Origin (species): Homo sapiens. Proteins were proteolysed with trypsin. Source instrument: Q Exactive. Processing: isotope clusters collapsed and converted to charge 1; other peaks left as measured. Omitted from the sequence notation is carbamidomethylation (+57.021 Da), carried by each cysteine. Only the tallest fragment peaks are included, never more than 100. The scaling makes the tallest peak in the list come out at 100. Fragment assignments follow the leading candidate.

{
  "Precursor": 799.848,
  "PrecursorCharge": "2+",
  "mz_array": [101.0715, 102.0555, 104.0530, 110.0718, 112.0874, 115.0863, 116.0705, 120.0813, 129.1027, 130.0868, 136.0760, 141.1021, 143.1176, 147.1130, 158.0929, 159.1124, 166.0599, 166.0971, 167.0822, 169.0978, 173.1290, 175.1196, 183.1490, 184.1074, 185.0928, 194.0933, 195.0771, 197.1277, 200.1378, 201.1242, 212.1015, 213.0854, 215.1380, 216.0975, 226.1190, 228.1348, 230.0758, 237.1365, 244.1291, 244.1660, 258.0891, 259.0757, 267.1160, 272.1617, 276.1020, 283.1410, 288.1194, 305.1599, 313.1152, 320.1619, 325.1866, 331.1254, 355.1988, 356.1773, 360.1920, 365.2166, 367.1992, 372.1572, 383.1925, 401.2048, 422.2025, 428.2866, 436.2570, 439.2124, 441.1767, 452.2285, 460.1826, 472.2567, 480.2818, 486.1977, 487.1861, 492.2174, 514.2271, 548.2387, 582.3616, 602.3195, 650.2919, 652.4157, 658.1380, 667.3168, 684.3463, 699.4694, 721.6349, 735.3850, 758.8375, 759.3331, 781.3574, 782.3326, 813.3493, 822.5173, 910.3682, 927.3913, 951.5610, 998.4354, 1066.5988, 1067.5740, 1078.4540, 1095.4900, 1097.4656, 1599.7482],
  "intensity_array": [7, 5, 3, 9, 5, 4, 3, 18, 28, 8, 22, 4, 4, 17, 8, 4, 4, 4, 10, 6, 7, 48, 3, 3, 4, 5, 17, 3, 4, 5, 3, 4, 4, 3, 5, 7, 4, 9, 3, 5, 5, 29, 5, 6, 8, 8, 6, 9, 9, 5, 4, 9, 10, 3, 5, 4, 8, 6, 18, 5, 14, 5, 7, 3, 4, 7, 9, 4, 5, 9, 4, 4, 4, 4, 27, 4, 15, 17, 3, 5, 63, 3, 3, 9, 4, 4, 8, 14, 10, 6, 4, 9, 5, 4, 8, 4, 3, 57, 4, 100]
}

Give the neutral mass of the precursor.
The calculation (m/z − 1.00728) × 2 returns 1597.681 Da.

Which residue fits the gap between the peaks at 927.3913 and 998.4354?
That is a gap of 71.0441, so it matches alanine (A) (residue mass 71.0371).

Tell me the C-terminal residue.
Arginine (R)

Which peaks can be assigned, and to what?
175.1196 → y1
492.2174 → y4
650.2919 → y6
813.3493 → y7
927.3913 → y8
998.4354 → y9
1095.4900 → y10
548.2387 → y10++
276.1020 → b2
158.0929 → y1-NH3
910.3682 → y8-NH3
1078.4540 → y10-NH3
212.1015 → b2-CH4SO
258.0891 → b2-H2O
259.0757 → b2-NH3
325.1866 → b3-CH4SO
372.1572 → b3-NH3
486.1977 → b4-H2O
487.1861 → b4-NH3
101.0715 → a1
216.0975 → int. GTG
283.1410 → int. PAN
102.0555 → immonium E
104.0530 → immonium M
112.0874 → immonium R-NH3
136.0760 → immonium Y

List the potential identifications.
QM[Oxidation]LDPANYGTGMER, probability 0.99

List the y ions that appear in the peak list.
y1, y4, y6, y7, y8, y9 and y10.

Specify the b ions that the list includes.
b2.